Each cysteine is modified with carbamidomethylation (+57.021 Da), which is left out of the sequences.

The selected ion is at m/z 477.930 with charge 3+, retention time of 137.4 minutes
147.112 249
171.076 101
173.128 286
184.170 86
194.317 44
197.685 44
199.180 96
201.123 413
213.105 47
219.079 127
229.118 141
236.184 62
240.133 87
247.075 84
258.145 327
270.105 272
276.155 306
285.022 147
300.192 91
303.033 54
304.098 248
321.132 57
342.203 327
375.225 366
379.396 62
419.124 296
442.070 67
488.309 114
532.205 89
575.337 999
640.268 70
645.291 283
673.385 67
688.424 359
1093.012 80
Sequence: ILDMGDVLSLVEK, 0.99
Molecular formula: C63H110N14O21S | Calculated mass: 1430.7691 Da | Share of listed intensity explained: 78% | Bond coverage: 8 of 12 | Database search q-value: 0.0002 | Source protein: Signal recognition particle protein (srp54, Q6ML93) | Precursor neutral mass: 1430.768 Da | Residues whose order the peaks leave open: I1-D3, M4-D6
Matched peaks:
147.112 249 y1
171.076 101 ?
173.128 286 int. LS-CO
184.170 86 ?
194.317 44 ?
197.685 44 ?
199.180 96 a2
201.123 413 int. LS
213.105 47 ?
219.079 127 int. DM-CO
229.118 141 int. LD
236.184 62 ?
240.133 87 ?
247.075 84 int. DM
258.145 327 y2-H2O
270.105 272 ?
276.155 306 y2
285.022 147 ?
300.192 91 int. VLS
303.033 54 ?
304.098 248 int. DMG
321.132 57 ?
342.203 327 b3
375.225 366 y3
379.396 62 ?
419.124 296 int. DMGD
442.070 67 ?
488.309 114 y4
532.205 89 ?
575.337 999 y5
640.268 70 ?
645.291 283 b6
673.385 67 ?
688.424 359 y6
1093.012 80 ?

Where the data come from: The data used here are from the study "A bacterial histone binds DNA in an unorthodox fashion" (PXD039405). The protease used was trypsin. How were the ions fragmented? By HCD.